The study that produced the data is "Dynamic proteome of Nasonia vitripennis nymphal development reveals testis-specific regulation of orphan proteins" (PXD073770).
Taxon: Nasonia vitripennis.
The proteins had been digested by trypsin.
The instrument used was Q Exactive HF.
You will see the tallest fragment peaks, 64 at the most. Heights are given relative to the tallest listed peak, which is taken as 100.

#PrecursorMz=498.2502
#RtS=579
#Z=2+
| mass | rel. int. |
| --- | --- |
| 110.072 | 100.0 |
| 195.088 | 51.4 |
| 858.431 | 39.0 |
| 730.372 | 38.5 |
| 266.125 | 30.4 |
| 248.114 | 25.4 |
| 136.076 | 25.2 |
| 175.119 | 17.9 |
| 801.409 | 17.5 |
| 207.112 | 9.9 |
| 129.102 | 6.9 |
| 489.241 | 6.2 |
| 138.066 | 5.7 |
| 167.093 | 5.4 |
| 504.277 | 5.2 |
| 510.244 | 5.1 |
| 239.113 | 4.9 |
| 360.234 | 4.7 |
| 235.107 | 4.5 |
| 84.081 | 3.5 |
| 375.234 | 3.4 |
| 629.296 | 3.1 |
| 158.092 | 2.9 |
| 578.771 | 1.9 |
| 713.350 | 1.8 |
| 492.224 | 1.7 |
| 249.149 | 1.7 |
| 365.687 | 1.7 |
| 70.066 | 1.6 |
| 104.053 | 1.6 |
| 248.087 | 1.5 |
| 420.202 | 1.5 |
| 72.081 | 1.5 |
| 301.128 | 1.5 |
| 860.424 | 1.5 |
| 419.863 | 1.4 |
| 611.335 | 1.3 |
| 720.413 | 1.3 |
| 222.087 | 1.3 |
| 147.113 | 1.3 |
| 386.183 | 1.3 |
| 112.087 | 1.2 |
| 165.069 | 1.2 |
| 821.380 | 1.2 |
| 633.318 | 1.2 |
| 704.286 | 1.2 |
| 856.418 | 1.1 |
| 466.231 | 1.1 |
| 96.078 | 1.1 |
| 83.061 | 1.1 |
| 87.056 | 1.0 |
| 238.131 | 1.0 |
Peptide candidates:
1. HGAPEETVR | 0.99
Elemental formula: C41H66N14O15
Calculated monoisotopic mass: 994.4832 Da
Share of listed intensity explained: 78%
Backbone bonds with an ion: 7 of 8
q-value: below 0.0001
Taxon: Nasonia vitripennis
Observed mass: 994.486 Da
Ions assigned:
70.066	imm. P
72.081	imm. V
110.072	imm. H
112.087	imm. R-NH3
158.092	y1-NH3
167.093	a2
175.119	y1
195.088	b2
238.131	a3
248.114	b3-H2O
266.125	b3
365.687	y6^2
375.234	y3
489.241	p-H2O^2
492.224	b5
504.277	y4
633.318	y5
713.350	y6-NH3
730.372	y6
801.409	y7
821.380	b8
858.431	y8